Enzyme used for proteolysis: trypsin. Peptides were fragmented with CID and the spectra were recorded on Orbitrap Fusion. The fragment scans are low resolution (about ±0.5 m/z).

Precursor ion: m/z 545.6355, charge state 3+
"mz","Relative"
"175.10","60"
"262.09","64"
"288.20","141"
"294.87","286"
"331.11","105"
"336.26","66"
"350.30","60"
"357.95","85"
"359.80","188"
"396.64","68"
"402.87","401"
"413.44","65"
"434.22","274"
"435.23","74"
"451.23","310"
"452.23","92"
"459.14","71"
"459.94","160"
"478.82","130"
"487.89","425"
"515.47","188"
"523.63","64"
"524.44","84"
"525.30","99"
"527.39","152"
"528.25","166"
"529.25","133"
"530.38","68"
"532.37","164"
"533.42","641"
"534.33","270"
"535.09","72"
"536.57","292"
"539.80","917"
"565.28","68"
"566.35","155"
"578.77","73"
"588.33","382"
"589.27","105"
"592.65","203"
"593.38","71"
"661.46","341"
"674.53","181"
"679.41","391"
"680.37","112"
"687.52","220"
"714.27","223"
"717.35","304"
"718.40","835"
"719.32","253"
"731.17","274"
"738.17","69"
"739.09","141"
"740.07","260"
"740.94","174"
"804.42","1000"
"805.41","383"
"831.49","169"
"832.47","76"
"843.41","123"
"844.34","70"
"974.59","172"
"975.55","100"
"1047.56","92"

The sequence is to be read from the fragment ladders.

Converting the precursor at m/z 545.6355 (3+) to neutral mass gives 1633.885 Da.

y ladder, read from the C-terminal end, beginning with water plus a proton (19.018):
y1 175.10: +156.08 = R
y2 288.20: +113.10 = L/I
y3 451.23: +163.03 = Y
y4 588.33: +137.10 = H
y5 717.35: +129.02 = E
y6 804.42: +87.07 = S
y8 974.59: +170.17 = a gap that may be A + V, or G + L/I (this step gives no order)
Intact peptide (MH+) less the final y ion: 660.30 = an unread stretch

For the b series, read from the N-terminus and start from a proton (1.007):
b1 434.22: +433.21 = E with the terminal +304.21
b2 533.42: +99.20 = V
b3 661.46: +128.04 = Q
b4 718.40: +56.94 = G
b5 831.49: +113.09 = L/I
b7 1047.56: +216.07 = a gap that may be D + T, or E + S (this step gives no order)

The spectrum matches [TMTpro]-EVQGISEHYLR, whose calculated mass is 1633.875 Da. Note that the steps do not separate L from I.

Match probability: 99%
Ions assigned:
- 175.10: y1
- 288.20: y2
- 294.87: y4^2
- 350.30: y5-H2O^2
- 402.87: y6^2
- 434.22: b1
- 435.23: b1 isotope
- 451.23: y3
- 452.23: y3 isotope
- 459.14: y7^2
- 459.94: b6^2
- 478.82: y8-H2O^2
- 487.89: y8^2
- 515.47: b7-H2O^2
- 524.44: b7^2
- 533.42: b2
- 534.33: b2 isotope
- 539.80: precursor-H2O^3
- 588.33: y4
- 589.27: y4 isotope
- 661.46: b3
- 674.53: b9^2
- 717.35: y5
- 718.40: b4
- 719.32: b4 isotope
- 731.17: b10^2
- 804.42: y6
- 805.41: y6 isotope
- 831.49: b5
- 832.47: b5 isotope
- 974.59: y8
- 975.55: y8 isotope
- 1047.56: b7